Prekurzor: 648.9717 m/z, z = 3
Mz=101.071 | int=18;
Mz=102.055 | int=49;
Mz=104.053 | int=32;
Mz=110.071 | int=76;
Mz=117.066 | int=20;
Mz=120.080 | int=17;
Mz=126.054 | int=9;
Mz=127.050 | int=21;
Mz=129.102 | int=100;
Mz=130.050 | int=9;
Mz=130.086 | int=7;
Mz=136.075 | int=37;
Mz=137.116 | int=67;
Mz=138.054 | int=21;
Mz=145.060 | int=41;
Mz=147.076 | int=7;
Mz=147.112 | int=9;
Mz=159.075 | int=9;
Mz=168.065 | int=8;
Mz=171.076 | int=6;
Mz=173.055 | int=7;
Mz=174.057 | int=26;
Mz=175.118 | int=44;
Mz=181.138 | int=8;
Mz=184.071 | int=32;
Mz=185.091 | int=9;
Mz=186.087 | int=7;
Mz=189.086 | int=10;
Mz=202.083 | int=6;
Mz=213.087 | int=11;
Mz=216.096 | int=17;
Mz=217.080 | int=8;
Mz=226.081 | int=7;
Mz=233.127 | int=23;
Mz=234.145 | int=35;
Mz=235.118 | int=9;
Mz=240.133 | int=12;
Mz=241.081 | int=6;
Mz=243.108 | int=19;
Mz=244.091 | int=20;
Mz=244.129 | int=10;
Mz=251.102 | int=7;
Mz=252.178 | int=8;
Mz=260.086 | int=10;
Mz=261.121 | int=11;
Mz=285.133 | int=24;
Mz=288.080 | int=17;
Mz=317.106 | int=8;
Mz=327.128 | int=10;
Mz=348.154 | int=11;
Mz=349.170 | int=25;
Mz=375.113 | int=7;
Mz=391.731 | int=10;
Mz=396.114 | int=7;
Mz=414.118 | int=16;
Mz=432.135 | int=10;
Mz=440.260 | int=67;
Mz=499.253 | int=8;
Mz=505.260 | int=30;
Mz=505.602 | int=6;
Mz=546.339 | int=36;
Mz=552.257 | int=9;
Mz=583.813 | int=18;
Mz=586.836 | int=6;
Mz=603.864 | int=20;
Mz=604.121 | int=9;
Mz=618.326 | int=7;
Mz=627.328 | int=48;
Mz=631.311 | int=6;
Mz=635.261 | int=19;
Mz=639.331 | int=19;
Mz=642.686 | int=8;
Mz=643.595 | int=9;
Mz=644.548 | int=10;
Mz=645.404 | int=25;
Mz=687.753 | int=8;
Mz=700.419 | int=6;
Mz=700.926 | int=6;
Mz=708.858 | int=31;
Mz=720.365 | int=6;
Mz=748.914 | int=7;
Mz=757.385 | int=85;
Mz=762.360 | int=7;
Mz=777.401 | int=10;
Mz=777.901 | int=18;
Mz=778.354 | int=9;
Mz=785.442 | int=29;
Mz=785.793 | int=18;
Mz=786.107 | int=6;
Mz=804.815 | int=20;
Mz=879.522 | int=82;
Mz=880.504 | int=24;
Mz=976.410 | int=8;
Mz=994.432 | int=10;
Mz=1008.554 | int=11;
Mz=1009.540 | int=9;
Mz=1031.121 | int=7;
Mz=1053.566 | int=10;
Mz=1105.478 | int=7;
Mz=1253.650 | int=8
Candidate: GSGDDPYSSAEPHVSGVKR
Estimated probability: 99%
Mods: none | Calculated monoisotopic mass: 1943.8973 Da | From protein: Transcription intermediary factor 1-beta (TRIM28, Q13263) | Residues: 452-470
Peak identities:
imm E: 102.055
imm H: 110.071
a2: 117.066
b2-H2O: 127.050
imm Y: 136.075
b2: 145.060
y1: 175.118
b3-H2O: 184.071
b3: 202.083
int. VSG: 244.129
int. SGD: 260.086
int. GDD: 288.080
b4: 317.106
int. PYS: 348.154
int. SGDD: 375.113
y7^2: 391.731
b5-H2O: 414.118
b5: 432.135
y8^2: 440.260
y5: 546.339
y11^2: 583.813
y12-H2O^2: 618.326
y12^2: 627.328
int. PYSSAE: 635.261
y6: 645.404
y13^2: 708.858
y14^2: 757.385
y8: 879.522
y9: 1008.554
y12: 1253.650

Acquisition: Sample: Homo sapiens. The sample: material: cell lysate; method: SILAC, Q Exactive; silac pair: MCF-10A vs MCF-7. Fragmentation used: HCD.